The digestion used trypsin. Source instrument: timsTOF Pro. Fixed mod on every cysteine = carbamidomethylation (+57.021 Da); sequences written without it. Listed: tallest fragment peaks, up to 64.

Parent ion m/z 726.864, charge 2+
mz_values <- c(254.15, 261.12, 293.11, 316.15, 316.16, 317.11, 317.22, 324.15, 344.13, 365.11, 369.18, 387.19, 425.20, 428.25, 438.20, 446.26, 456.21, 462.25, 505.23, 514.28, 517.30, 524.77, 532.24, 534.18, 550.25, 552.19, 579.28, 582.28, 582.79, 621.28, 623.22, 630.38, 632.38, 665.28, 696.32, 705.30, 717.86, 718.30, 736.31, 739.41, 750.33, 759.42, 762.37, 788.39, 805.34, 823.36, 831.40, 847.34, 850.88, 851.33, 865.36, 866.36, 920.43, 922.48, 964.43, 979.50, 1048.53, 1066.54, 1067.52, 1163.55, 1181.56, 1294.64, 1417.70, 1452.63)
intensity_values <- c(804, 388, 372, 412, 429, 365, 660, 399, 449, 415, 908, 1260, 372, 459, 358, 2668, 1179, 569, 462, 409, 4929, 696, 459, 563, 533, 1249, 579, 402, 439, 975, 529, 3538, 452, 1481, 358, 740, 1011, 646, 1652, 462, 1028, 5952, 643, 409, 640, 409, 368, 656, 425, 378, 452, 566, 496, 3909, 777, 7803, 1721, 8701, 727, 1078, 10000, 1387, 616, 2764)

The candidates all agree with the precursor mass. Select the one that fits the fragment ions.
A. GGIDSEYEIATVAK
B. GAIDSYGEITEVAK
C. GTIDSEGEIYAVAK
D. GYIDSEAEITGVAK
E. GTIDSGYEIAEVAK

E fits best. Per candidate, the matched b and y ions number 3 for A, 2 for B, 6 for C, 4 for D and 11 for E.

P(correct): 0.99
Interpreted peaks:
- 1181.56: y11
- 1066.54: y10
- 979.50: y9
- 759.42: y7
- 517.30: y5
- 922.48: y8
- 630.38: y6
- 446.26: y4
- 1048.53: y10-18
- 1294.64: y12
- 387.19: b4
- 456.21: b5-18
- 1163.55: y11-18
- 717.86: precursor-18^2+
- 369.18: b4-18
- 254.15: b3-18
- 524.77: y10-18^2+
- 317.22: y3
- 805.34: b8-18
- 428.25: y4-18
- 582.79: y11-18^2+ isotope
- 316.15: int IDS
- 582.28: y11-18^2+